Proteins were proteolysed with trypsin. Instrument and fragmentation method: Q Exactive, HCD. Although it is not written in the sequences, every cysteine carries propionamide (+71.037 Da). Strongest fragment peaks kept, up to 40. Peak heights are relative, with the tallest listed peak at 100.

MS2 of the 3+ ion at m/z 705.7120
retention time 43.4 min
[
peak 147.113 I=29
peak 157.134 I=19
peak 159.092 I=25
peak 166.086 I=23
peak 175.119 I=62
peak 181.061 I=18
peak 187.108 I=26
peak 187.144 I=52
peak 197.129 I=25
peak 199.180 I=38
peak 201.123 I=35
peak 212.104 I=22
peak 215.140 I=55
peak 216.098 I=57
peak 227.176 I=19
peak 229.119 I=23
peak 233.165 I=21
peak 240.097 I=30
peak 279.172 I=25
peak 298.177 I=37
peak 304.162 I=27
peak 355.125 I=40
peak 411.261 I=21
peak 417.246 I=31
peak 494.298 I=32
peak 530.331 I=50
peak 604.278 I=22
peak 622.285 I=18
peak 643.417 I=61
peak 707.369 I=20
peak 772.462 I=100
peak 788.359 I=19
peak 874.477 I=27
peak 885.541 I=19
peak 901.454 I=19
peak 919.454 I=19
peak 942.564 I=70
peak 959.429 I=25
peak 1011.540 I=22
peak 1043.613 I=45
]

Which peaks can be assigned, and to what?
y6 = 772.46, y8 = 942.56, y1 = 175.12, y5 = 643.42, y4 = 530.33, y9 = 1043.61, y3 = 417.25, y2 = 304.16, b2 = 187.11, b9 = 959.43, y7 = 885.54

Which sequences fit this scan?
VSSQELAEDLTGIEILLER
ID confidence: very high, 99%

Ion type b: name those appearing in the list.
b2 and b9.

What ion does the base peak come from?
m/z 772.462 = y6; the last 6 residues (EILLER), charge 1+.

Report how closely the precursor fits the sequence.
Referenced to the computed m/z of 705.7108, the error is +1.6 ppm.